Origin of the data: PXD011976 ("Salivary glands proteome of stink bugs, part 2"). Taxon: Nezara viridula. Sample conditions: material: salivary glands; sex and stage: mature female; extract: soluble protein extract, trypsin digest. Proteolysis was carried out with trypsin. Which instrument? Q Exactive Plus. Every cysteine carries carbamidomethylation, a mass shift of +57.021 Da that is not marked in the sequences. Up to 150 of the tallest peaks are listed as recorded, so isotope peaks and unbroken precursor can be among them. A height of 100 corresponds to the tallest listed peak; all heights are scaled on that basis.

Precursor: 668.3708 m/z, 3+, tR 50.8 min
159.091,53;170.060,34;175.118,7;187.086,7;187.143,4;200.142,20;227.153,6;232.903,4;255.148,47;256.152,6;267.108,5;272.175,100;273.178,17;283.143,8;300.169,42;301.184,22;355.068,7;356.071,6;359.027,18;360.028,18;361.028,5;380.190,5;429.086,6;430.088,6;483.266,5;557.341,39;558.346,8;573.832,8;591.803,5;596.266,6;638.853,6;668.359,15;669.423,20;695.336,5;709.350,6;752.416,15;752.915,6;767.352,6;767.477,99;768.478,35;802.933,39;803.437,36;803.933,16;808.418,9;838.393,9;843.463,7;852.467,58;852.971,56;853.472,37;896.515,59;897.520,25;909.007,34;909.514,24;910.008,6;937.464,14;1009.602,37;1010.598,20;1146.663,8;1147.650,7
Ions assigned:
- imm W, 159.091
- y1, 175.118
- internal EH, 267.108
- a2, 272.175
- a2 13C, 273.178
- b2, 300.169
- internal EHL, 380.190
- y5, 557.341
- y5 13C, 558.346
- y10++, 573.832
- y13++, 752.416
- y13++ 13C, 752.915
- y7, 767.477
- y7 13C, 768.478
- y14++, 802.933
- y14++ 13C, 803.437
- y14++ 13C2, 803.933
- y15-H2O++, 843.463
- y15++, 852.467
- y15++ 13C, 852.971
- y15++ 13C2, 853.472
- y8, 896.515
- y8 13C, 897.520
- y16++, 909.007
- y16++ 13C, 909.514
- y16++ 13C2, 910.008
- y9, 1009.602
- y9 13C, 1010.598
- y10, 1146.663
Matches:
#1 WLVTLDEHLEPLPVSVR [near certain]
Formula: C93H147N23O26; Calculated monoisotopic mass: 2002.0888 Da; Error: +0.9 ppm; Intensity explained: 73%; Cleavages seen: 10 of 16; Order not shown by the fragments: L5-E7, P11-L12, P13-V16